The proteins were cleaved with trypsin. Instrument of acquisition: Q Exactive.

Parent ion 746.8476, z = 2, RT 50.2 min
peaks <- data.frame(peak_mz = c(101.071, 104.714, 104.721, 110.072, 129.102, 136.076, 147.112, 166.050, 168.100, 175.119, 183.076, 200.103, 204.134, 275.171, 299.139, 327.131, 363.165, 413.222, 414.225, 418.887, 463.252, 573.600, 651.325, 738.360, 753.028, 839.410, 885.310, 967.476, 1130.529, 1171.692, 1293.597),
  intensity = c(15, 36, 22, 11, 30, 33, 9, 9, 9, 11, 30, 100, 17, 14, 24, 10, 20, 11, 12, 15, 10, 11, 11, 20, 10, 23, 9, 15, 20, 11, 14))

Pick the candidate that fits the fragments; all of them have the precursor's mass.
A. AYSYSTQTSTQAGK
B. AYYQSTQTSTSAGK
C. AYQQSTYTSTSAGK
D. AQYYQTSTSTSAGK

Candidate D, AQYYQTSTSTSAGK.

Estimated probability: 0.99
Matched peaks: [(147.112, "y1"), (204.134, "y2"), (275.171, "y3"), (463.252, "y5"), (651.325, "y7"), (738.360, "y8"), (839.410, "y9"), (967.476, "y10"), (1130.529, "y11"), (1293.597, "y12"), (200.103, "b2"), (363.165, "b3"), (129.102, "y1-H2O"), (183.076, "b2-NH3"), (299.139, "int YY-CO"), (327.131, "int YY"), (101.071, "immonium Q"), (136.076, "immonium Y")]